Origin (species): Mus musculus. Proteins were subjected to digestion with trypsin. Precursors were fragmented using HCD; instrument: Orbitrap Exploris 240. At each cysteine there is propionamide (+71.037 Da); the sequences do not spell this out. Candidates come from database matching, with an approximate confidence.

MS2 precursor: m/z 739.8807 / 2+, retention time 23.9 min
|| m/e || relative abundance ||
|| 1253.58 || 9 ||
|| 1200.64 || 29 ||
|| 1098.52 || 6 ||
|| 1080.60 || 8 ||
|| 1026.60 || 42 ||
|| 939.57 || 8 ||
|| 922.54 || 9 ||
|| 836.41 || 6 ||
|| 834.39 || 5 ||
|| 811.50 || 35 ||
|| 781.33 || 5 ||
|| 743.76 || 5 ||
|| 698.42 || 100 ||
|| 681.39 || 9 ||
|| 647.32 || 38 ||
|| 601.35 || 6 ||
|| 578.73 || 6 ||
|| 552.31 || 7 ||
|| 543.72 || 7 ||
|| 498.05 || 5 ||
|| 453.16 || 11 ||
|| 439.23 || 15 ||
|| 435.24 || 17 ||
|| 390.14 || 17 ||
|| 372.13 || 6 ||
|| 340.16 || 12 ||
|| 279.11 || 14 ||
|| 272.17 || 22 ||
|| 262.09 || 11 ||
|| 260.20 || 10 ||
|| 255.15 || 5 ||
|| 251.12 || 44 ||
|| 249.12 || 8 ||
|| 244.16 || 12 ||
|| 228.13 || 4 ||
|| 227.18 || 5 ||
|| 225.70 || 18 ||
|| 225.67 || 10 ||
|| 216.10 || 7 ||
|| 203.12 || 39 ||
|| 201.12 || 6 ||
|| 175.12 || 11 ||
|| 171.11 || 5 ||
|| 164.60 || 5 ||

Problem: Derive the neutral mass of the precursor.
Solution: 1477.747 Da, i.e. (m/z − 1.00728) × 2.

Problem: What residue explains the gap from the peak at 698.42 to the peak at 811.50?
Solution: For a gap of 113.08, the match is leucine or isoleucine (L/I), with residue mass 113.08.

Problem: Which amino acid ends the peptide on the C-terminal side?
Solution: Lysine, K.

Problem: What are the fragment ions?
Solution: 260.20 = y(2) +LK; 698.42 = y(6); 811.50 = y(7) +L; 939.57 = y(8) +Q; 1026.60 = y(9) +S; 1200.64 = y(10) +C; 279.11 = b(2) +FM; 453.16 = b(3) +C; 781.33 = b(6) +SQL; 681.39 = y(6)-NH3; 922.54 = y(8)-NH3; 251.12 = a(2); 216.10 = internal-SQ; 228.13 = internal-QV; 262.09 = internal-CS; 340.16 = internal-PNQ; 372.13 = internal-CSQ-H2O; 390.14 = internal-CSQ; 439.23 = internal-PNQV; 552.31 = internal-PNQVL

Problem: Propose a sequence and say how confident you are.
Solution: FMCSQLPNQVLK, high, 99%

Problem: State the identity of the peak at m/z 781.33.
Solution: That peak, m/z 781.33, is b(6): the first 6 residues (FMCSQL), charge 1+.

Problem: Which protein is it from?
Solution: EH domain-containing protein 4 (Ehd4, Q9EQP2), residues 139 to 150.